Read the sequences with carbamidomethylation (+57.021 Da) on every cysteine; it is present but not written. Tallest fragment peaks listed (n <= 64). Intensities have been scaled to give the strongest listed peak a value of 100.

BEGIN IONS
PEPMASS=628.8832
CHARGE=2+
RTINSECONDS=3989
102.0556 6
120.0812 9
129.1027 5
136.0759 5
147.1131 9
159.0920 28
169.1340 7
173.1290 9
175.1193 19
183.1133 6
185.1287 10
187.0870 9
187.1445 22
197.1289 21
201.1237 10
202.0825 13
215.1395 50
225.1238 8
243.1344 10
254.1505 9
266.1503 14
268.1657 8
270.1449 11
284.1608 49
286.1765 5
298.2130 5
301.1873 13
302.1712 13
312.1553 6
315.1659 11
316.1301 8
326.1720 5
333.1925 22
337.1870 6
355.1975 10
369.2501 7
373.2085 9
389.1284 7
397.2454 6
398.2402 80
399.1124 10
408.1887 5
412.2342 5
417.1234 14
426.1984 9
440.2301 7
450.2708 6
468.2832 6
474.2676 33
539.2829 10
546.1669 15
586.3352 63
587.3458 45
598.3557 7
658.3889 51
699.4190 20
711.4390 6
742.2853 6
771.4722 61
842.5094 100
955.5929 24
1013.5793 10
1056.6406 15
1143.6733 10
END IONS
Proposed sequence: LSTIALALGLER - 0.99
Modified residues: none; Molecular formula: C56H101N15O17; Calculated mass: 1255.7500 Da; Bond coverage: 9 of 11; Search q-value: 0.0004; Protein match: Serine/threonine-protein phosphatase 2A 65 kDa regulatory subunit A alpha isoform-like (LOC116298252, A0A6P8IC47); Location: 35-46; Observed mass: 1255.752 Da
Labelled peaks:
ion	m/z
Imm-E	102.06
a2	173.13
y1	175.12
b2-H2O	183.11
IA internal	185.13
TI-CO internal	187.14
TI-H2O internal	197.13
b2	201.12
TI internal	215.14
LE-H2O internal	225.12
LE internal	243.13
TIA-H2O internal	268.17
b3-H2O	284.16
TIA internal	286.18
IAL internal	298.21
b3	302.17
IALA internal	369.25
STIA internal	373.21
b4-H2O	397.25
b5-H2O	468.28
y4	474.27
y5	587.35
y6	658.39
y7	771.47
y8	842.51
y9	955.59
y10	1056.64
y11	1143.67

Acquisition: The sample under study is from Actinia fragacea. Conditions of this sample: extract: SDT buffer protein extract, trypsin digest. The protease here was trypsin. Acquired on Q Exactive HF with HCD.